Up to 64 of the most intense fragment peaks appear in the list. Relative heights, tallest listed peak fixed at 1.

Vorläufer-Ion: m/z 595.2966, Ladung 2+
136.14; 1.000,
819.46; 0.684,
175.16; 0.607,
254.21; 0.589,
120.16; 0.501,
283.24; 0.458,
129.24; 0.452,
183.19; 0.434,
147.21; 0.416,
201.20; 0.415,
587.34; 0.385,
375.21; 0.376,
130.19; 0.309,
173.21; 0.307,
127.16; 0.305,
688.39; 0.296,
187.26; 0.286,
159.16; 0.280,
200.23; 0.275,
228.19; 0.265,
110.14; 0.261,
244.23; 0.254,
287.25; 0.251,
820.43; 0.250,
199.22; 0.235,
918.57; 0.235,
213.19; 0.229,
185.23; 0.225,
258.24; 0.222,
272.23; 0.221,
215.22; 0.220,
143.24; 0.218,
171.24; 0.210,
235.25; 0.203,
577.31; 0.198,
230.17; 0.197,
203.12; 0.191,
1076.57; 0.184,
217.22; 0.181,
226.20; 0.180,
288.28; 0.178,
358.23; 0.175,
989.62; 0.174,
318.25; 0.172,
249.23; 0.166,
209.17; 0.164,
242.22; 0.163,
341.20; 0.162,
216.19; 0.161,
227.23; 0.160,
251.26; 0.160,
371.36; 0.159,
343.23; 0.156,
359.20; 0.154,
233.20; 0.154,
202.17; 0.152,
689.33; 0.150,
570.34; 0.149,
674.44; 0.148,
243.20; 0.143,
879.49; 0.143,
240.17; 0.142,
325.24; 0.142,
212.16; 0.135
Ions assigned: a_2 = 173.21 | y_1 = 175.16 | b_2-H2O = 183.19 | b_2 = 201.20 | a_3 = 244.23 | b_3-H2O = 254.21 | b_3 = 272.23 | a_4 = 343.23 | y_3-NH3 = 358.23 | b_4 = 371.36 | y_3 = 375.21 | y_5-NH3 = 570.34 | y_5 = 587.34 | y_6 = 688.39 | y_6 M+1 = 689.33 | y_7 = 819.46 | y_7 M+1 = 820.43 | y_8 = 918.57 | y_9 = 989.62 | y_10 = 1076.57
ID: ISAVMTPDAER - firm
Modifications: none
Molecular formula: C49H84N14O18S
Intensity explained: 37%
Bonds covered: 8 of 10
Protein match: Uncharacterized protein LOC725662 isoform X1 (LOC725662, A0A7M7MVK3)
Protein's organism: Apis mellifera
Observed mass: 1188.579 Da
Order not shown by the fragments: P7-D8, A9-E10

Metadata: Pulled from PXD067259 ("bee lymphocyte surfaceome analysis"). The biological material was derived from Apis mellifera. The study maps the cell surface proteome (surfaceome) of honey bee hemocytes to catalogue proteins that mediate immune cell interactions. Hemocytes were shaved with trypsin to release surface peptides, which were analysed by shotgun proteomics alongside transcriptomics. The sample: material: hemocytes; extract: cell-surface tryptic shaving peptides. Enzyme used for proteolysis: trypsin. Instrument used: Orbitrap Exploris 240. Fragmentation used: HCD. Expect fragment mass errors of up to 0.5 m/z.